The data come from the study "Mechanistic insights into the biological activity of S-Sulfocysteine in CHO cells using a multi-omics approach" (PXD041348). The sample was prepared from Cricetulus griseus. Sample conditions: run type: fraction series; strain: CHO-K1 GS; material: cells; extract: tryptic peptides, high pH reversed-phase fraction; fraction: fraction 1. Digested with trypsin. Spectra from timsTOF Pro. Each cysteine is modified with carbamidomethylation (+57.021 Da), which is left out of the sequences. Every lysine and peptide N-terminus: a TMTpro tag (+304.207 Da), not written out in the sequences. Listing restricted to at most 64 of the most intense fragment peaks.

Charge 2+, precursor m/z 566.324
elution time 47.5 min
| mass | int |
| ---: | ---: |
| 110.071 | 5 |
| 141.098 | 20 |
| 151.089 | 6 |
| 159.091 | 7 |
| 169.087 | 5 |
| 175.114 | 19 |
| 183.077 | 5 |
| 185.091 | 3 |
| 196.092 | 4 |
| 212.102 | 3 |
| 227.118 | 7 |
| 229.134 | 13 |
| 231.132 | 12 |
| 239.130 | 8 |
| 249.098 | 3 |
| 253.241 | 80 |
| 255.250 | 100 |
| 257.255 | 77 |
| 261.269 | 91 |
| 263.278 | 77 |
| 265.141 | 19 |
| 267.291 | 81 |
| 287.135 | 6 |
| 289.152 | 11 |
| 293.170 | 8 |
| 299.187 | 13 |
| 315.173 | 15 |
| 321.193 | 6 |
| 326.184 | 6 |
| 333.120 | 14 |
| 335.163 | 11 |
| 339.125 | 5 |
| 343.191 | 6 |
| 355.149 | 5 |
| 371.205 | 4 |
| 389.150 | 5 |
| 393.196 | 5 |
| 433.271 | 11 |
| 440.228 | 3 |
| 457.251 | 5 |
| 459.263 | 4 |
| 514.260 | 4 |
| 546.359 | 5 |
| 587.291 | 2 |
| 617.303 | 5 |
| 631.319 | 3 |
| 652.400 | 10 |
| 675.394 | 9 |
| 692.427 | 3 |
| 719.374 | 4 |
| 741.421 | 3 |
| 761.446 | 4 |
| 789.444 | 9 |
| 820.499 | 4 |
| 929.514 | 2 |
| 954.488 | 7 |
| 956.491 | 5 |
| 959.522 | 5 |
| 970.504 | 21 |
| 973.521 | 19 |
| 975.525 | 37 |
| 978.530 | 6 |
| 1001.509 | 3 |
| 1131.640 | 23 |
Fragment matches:
y4	457.251
y4^2	229.134
b1 +Q	433.271
b2 +L	546.359
b3 +E	675.394
b4 +N	789.444
y3-17	326.184
y4-17	440.228
a4	761.446
precursor	1131.640
Candidate: QLENPAR [0.90]
Explained intensity: 9%; Bonds covered: 4 of 6; Source protein: Ubiquitin carboxyl-terminal hydrolase (Usp5, A0A8C2QCW6); Protein positions: 185-191; Species: Cricetulus griseus; Neutral mass: 1130.633 Da; Residues whose order the peaks leave open: P5-R7